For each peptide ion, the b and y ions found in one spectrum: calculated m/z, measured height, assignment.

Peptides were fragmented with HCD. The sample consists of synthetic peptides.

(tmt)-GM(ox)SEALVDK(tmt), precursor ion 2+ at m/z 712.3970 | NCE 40
287.192|19 [b_1]
376.276|100 [y_1]
434.227|2 [b_2]
491.303|29 [y_2]
590.371|22 [y_3]
650.302|4 [b_4]
703.455|11 [y_4]
721.339|4 [b_5]
774.492|13 [y_5]
834.423|3 [b_6]
903.535|13 [y_6]
933.491|1 [b_7]
990.567|9 [y_7]
1048.518|2 [b_8]

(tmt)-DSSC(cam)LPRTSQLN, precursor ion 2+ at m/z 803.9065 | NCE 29
133.061|11 [y_1]
246.145|12 [y_2]
345.197|83 [b_1]
374.203|3 [y_3]
432.229|20 [b_2]
519.261|13 [b_3]
523.269|26 [b_7++]
562.283|2 [y_5]
573.792|9 [b_8++]
588.296|5 [y_10++]
617.308|11 [b_9++]
679.292|45 [b_4]
681.338|76 [b_10++]
737.880|92 [b_11++]
792.376|100 [b_5]
815.437|34 [y_7]
889.429|3 [b_6]
928.521|10 [y_8]
1088.552|7 [y_9]
1175.584|11 [y_10]
1262.616|36 [y_11]
1361.668|4 [b_10]

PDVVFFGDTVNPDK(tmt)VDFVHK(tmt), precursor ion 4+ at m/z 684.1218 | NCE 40
213.087|100 [b_2]
257.171|22 [y_2++]
306.705|3 [y_3++]
312.155|62 [b_3]
376.276|78 [y_1]
411.224|9 [b_4]
513.335|47 [y_2]
514.973|2 [y_9+++]
558.292|5 [b_5]
612.403|11 [y_3]
665.916|20 [y_7++]
723.429|4 [y_8++]
759.471|19 [y_4]
771.956|46 [y_9++]
828.977|23 [y_10++]
874.498|14 [y_5]
878.512|6 [y_11++]
929.035|5 [y_12++]
973.567|7 [y_6]
1015.060|6 [y_14++]
1211.662|9 [y_17++]

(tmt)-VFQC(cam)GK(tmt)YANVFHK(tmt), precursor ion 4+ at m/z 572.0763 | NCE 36
257.171|45 [y_2++]
329.239|11 [b_1]
330.705|14 [y_3++]
376.276|62 [y_1]
380.239|2 [y_4++]
437.261|1 [y_5++]
476.307|12 [b_2]
513.335|76 [y_2]
561.313|1 [y_10+++]
589.841|56 [b_6++]
604.366|14 [b_3]
653.022|3 [y_12+++]
660.403|37 [y_3]
671.373|23 [b_7++]
706.892|24 [b_8++]
759.471|5 [y_4]
761.451|2 [y_9++]
763.913|100 [b_9++]
813.447|32 [b_10++]
821.418|2 [b_5]
841.466|3 [y_10++]
873.514|9 [y_5]
886.982|12 [b_11++]
944.552|2 [y_6]
979.030|1 [y_12++]
1107.615|1 [y_7]

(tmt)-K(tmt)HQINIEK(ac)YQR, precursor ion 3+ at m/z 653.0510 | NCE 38
175.119|47 [y_1]
294.218|12 [b_1++]
303.178|4 [y_2]
362.747|38 [b_2++]
426.776|100 [b_3++]
466.241|11 [y_3]
483.318|25 [b_4++]
540.340|62 [b_5++]
587.428|18 [b_1]
596.882|25 [b_6++]
636.346|28 [y_4]
661.403|46 [b_7++]
685.862|7 [y_10++]
724.487|5 [b_2]
746.456|35 [b_8++]
765.389|24 [y_5]
827.988|6 [b_9++]
878.473|18 [y_6]
892.017|14 [b_10++]
992.516|36 [y_7]
1105.600|27 [y_8]
1233.659|14 [y_9]
1370.718|11 [y_10]

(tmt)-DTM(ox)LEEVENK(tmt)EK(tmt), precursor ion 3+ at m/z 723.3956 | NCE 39
345.197|100 [b_1]
376.276|94 [y_1]
431.792|15 [y_3++]
446.245|33 [b_2]
488.813|48 [y_4++]
505.318|33 [y_2]
553.335|18 [y_5++]
593.280|9 [b_3]
602.869|30 [y_6++]
667.390|15 [y_7++]
706.364|6 [b_4]
731.911|15 [y_8++]
788.453|18 [y_9++]
835.407|6 [b_5]
862.576|6 [y_3]
896.956|3 [b_11++]
1105.662|12 [y_5]
1333.773|3 [y_7]
1792.904|6 [b_11]

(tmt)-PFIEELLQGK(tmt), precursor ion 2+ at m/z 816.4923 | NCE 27
327.223|4 [b_1]
376.276|27 [y_1]
433.297|100 [y_2]
474.291|44 [b_2]
561.356|76 [y_3]
587.375|70 [b_3]
674.440|56 [y_4]
716.418|52 [b_4]
787.524|47 [y_5]
845.461|50 [b_5]
916.567|37 [y_6]
958.545|36 [b_6]
1045.609|39 [y_7]
1071.629|33 [b_7]
1158.693|15 [y_8]
1199.687|27 [b_8]
1256.709|7 [b_9]